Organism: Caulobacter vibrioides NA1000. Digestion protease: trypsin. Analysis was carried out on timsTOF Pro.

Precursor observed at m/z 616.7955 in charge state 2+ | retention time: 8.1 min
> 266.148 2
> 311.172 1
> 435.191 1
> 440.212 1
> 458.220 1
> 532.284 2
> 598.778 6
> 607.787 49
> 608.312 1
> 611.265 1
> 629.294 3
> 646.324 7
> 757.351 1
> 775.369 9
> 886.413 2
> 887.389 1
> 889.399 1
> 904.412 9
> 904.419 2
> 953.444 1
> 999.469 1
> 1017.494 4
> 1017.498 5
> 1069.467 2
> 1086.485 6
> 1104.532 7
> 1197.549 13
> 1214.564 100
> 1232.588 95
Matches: {"QSIEENNRDK": "99%"}
Mods: none; Theoretical neutral mass: 1231.5793 Da; Intensity explained: 60%; Bond coverage: 7 of 9; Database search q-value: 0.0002; Source protein: Type I secretion outer membrane protein RsaFa (rsaFa, A0A0H3C731); Protein's organism: Caulobacter vibrioides; Residues whose order the peaks leave open: N7-D9
Explained peaks:
532.28,y4+
646.32,y5+ +N
775.37,y6+ +E
904.41,y7+ +E
1017.49,y8+ +I
1104.53,y9+ +S
458.22,b4+
1086.49,b9+
629.29,y5-NH3+
757.35,y6-H2O+
886.41,y7-H2O+
887.39,y7-NH3+
311.17,b3-H2O+
440.21,b4-H2O+
953.44,b8-H2O+
1069.47,b9-NH3+
607.79,precursor-H2O++
1232.59,precursor+